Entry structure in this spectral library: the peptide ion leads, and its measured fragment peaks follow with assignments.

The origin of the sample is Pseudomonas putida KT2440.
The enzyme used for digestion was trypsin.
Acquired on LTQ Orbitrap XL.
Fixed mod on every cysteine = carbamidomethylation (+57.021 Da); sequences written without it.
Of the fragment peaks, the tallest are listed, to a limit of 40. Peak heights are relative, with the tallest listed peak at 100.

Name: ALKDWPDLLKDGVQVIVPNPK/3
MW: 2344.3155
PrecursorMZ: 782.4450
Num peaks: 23
226.12 11
244.16 53 y2
428.25 35 b4
455.26 100 y4
476.26 19
554.33 14 y5
614.33 30 b5
667.42 19 y6
721.06 11
745.35 11
766.48 18 y7
768.48 6
801.90 5
866.50 56 y16++
894.54 14 y8
895.47 15
900.44 18
959.54 21 y17++
1008.55 11 y18-NH3++
1017.04 12 y18++
1017.56 18
1052.59 5
1165.65 17 y11
Posterior probability: 99%

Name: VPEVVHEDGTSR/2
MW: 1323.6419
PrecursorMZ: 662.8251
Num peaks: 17
169.13 5 a2
197.13 8 b2
227.10 14 PE internal
326.17 40 b3
397.24 5 a4
401.18 6 y7++
420.22 17 y4
425.24 23 b4
500.24 5 y9++
535.24 2 y5
564.77 2 y10++
613.29 100 y11++
653.82 2 prec-H2O++
801.35 43 y7
900.41 29 y8
999.48 7 y9
1128.52 12 y10
Posterior probability: 99%

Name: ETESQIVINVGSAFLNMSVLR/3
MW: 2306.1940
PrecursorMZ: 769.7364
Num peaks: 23
171.11 4
175.12 10 y1
186.12 9 NV-CO internal
213.09 8 b2-H2O
214.12 4 NV internal
216.10 4 SQ internal
228.13 27 IN internal
288.20 5 y2
327.20 5 VIN internal
342.13 14 b3-H2O
387.27 5 y3
474.30 32 y4
557.22 17 b5-H2O
605.34 20 y5
670.30 33 b6-H2O
688.31 26 b6
719.39 100 y6
787.38 20 b7
832.47 74 y7
979.53 76 y8
1050.57 20 y9
1137.60 23 y10
1194.62 96 y11
Posterior probability: 99%

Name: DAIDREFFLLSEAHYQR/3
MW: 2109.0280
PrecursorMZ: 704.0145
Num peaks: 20
159.11 15
175.12 8 y1
217.08 7 SE internal
302.15 10 y4++
337.67 4 y5++
445.71 23 y7++
466.24 28 y3
502.25 13 y8++
603.30 32 y4
674.33 36 y5
803.38 23 y6
805.41 9
847.39 30 b7
875.42 4
886.53 9
890.41 100 y7
994.46 73 b8
1003.49 42 y8
1046.53 4
1107.54 70 b9
Posterior probability: 99%